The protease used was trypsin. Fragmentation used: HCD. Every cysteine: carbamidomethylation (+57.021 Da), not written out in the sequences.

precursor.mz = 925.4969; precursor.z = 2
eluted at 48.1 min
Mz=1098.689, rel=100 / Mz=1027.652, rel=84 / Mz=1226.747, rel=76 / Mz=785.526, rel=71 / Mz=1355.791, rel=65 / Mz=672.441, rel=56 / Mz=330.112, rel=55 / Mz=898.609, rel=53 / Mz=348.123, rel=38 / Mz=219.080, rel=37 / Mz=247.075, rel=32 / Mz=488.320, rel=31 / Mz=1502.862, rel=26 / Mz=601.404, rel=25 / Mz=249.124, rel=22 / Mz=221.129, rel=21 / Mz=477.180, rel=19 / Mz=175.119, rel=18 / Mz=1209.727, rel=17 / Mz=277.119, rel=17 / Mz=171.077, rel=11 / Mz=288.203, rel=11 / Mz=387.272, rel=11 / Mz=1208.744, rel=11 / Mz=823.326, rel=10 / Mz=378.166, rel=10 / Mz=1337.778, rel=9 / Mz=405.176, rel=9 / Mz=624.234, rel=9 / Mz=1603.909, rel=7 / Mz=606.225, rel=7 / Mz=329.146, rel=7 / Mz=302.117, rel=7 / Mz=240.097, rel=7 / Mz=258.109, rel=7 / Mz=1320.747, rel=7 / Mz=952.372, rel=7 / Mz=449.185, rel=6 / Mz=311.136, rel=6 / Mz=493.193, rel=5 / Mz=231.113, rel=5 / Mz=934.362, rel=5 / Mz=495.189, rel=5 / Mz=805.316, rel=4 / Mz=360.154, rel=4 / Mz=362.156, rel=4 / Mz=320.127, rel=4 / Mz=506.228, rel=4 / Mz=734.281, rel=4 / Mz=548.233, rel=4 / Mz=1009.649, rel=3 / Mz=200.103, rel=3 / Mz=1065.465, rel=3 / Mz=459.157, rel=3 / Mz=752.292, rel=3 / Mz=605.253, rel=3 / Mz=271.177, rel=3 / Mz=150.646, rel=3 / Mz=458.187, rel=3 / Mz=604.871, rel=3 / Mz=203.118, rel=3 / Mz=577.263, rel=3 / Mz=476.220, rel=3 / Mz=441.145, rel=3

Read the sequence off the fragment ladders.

Charge 2+ and m/z 925.4969 put the neutral mass of the precursor at 1848.979 Da.

With water plus a proton (19.018) as the starting point, the y ladder from the C-terminus reads:
y1 175.119: +156.101 = R
y2 288.203: +113.084 = L/I
y3 387.272: +99.069 = V
y4 488.320: +101.048 = T
y5 601.404: +113.084 = L/I
y6 672.441: +71.037 = A
y7 785.526: +113.085 = L/I
y8 898.609: +113.083 = L/I
y9 1027.652: +129.043 = E
y10 1098.689: +71.037 = A
y11 1226.747: +128.058 = Q
y12 1355.791: +129.044 = E
y13 1502.862: +147.071 = F
y14 1603.909: +101.047 = T
Intact peptide (MH+) less the final y ion: 246.08 = a gap that fits D + M (order open)

Reading from the N-terminal end, the b series starts at a proton (1.007):
b2 247.075: +246.068 = a gap that fits D + M (order open)
b3 348.123: +101.048 = T
b4 495.189: +147.066 = F
b5 624.234: +129.045 = E
b6 752.292: +128.058 = Q
b7 823.326: +71.034 = A
b8 952.372: +129.046 = E
b9 1065.465: +113.093 = L/I

From these steps alone: (246.068 Da)TFEQAELLALTVLR. L stands for leucine or isoleucine, which have the same mass.

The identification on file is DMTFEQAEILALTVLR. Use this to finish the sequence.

246.068: DM, 246.067 by calculation
The whole peptide comes to 1848.966 Da, against 1848.979 measured.

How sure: very high
Peak identities:
- 1098.69: y10
- 1027.65: y9
- 1226.75: y11
- 785.53: y7
- 1355.79: y12
- 672.44: y6
- 330.11: b3-H2O
- 898.61: y8
- 348.12: b3
- 219.08: a2
- 247.08: b2
- 488.32: y4
- 1502.86: y13
- 601.40: y5
- 249.12: TF internal
- 221.13: TF-CO internal
- 477.18: b4-H2O
- 175.12: y1
- 1209.73: y11-NH3
- 277.12: FE internal
- 288.20: y2
- 387.27: y3
- 1208.74: y11-H2O
- 823.33: b7
- 378.17: TFE internal
- 1337.78: y12-H2O
- 405.18: FEQ internal
- 624.23: b5
- 1603.91: y14
- 606.23: b5-H2O
- 329.15: EQA internal
- 240.10: EQ-H2O internal
- 258.11: EQ internal
- 952.37: b8
- 311.14: EQA-H2O internal
- 231.11: TF-H2O internal
- 934.36: b8-H2O
- 495.19: b4
- 805.32: b7-H2O
- 360.15: TFE-H2O internal
- 320.13: a3
- 506.23: TFEQ internal
- 734.28: b6-H2O
- 1009.65: y9-H2O
- 200.10: QA internal
- 1065.47: b9
- 752.29: b6
- 271.18: y2-NH3
- 458.19: EQAE internal
- 604.87: y11-H2O^2+